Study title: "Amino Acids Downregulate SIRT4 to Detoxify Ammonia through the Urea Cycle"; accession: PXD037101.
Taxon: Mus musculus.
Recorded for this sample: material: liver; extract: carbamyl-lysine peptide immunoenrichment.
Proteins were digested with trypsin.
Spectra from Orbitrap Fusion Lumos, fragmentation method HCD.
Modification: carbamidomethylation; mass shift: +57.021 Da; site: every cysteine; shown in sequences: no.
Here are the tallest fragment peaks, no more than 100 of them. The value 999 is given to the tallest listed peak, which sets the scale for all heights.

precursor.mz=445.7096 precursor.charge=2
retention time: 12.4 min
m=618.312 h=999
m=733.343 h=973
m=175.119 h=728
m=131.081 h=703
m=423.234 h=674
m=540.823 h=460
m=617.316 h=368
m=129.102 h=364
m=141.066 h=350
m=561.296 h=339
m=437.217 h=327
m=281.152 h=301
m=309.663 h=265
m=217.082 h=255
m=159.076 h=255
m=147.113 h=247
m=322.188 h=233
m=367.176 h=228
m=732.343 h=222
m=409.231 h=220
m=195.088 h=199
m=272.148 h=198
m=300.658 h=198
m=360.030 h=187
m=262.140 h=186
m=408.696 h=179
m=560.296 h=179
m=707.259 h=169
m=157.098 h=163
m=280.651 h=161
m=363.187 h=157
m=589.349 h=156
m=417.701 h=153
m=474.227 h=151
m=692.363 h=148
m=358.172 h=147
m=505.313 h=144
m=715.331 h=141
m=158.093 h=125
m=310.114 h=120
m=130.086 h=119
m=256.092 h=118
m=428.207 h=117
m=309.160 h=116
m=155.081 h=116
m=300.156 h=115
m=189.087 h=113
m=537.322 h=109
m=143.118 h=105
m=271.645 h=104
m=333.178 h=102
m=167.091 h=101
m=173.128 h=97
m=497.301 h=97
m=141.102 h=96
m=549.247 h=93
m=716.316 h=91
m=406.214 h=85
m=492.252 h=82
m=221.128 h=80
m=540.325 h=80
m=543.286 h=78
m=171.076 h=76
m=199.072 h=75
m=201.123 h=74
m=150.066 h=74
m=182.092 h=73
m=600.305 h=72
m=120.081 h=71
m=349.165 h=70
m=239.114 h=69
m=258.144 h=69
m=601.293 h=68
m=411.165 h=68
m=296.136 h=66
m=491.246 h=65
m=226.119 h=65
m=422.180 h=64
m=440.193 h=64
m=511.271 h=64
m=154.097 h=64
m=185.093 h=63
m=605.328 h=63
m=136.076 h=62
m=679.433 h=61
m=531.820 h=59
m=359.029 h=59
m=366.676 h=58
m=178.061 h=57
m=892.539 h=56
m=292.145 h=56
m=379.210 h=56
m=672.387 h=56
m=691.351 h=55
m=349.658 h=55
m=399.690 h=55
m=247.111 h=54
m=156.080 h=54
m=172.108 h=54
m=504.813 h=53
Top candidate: GTDGHTFR
How sure: confident
Modifications: none | Theoretical neutral mass: 889.4042 Da | Mass error: +0.5 ppm | Share of listed intensity explained: 30% | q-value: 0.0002 | From protein: Ectonucleoside triphosphate diphosphohydrolase 5 (Entpd5, Q9WUZ9) | Neutral mass: 889.405 Da | Order not shown by the fragments: G1-T2
Identified fragments: 120.081: F immonium, 131.081: a2, 141.066: b2-H2O, 158.093: y1-NH3, 159.076: b2, 175.119: y1, 256.092: b3-H2O, 271.645: y4-H2O++, 280.651: y4++, 296.136: int(GHT), 300.156: y5-H2O++, 309.160: y5++, 310.114: int(DGH), 322.188: y2, 366.676: y6++, 406.214: y3-NH3, 411.165: int(TDGH), 423.234: y3, 560.296: y4, 617.316: y5, 732.343: y6